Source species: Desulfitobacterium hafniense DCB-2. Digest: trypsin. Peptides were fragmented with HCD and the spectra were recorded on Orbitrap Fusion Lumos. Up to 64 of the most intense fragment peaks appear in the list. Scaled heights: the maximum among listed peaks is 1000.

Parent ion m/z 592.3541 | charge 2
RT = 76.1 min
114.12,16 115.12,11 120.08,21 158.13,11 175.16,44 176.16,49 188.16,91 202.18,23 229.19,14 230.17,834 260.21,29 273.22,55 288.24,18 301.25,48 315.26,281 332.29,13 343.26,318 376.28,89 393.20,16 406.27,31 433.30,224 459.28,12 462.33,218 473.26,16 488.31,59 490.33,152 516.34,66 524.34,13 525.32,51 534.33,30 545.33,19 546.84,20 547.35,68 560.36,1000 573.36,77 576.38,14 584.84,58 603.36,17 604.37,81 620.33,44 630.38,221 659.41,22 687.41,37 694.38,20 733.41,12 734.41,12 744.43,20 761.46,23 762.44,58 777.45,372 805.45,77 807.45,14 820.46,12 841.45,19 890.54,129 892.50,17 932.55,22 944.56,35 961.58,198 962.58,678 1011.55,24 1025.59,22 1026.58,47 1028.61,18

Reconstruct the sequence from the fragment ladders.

Precursor m/z = 592.3541, charge = 2+, neutral mass = 1182.694 Da.

y fragments, read from the C-terminus, starting with one water and one proton (19.018):
y1 376.28: +357.26 = K(+229.16)
y2 433.30: +57.02 = G
y? 694.38: +261.08 = a gap, perhaps C(+57.02) + T, or M(+15.99) + N
y? 841.45: +147.07 = F
Last y -> MH+ (whole peptide): 342.25 = L/I with the terminal +229.16

b ladder as read from the N-terminus, with a proton (1.007) as the base:
b1 343.26: +342.25 = L/I with the terminal +229.16
b2 490.33: +147.07 = F
b3 547.35: +57.02 = G
b4 604.37: +57.02 = G
Delta mass, final b ion to full peptide (MH+ minus water): 561.32 = a stretch of undetermined residues

Given the precursor mass, the b ion at 604.37 and the y ion at 433.30 break bonds that are 147.04 apart: M(+15.99)

The spectrum is assigned to [TMT6plex]-LFGGM[Oxidation]GK[TMT6plex], calculated mass 1182.684 Da. Telling L from I takes more than these masses.

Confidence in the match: 0.99
Ion assignments: 376.28 (y_1), 433.30 (y_2), 694.38 (y_5), 841.45 (y_6), 343.26 (b_1), 490.33 (b_2), 547.35 (b_3), 604.37 (b_4), 516.34 (y_3-CH4SO), 573.36 (y_4-CH4SO), 630.38 (y_5-CH4SO), 777.45 (y_6-CH4SO), 687.41 (b_5-CH4SO), 744.43 (b_6-CH4SO), 315.26 (a_1), 462.33 (a_2), 576.38 (a_4), 560.36 (parent-CH4SO++), 120.08 (F immonium), 230.17 (cleaved tag)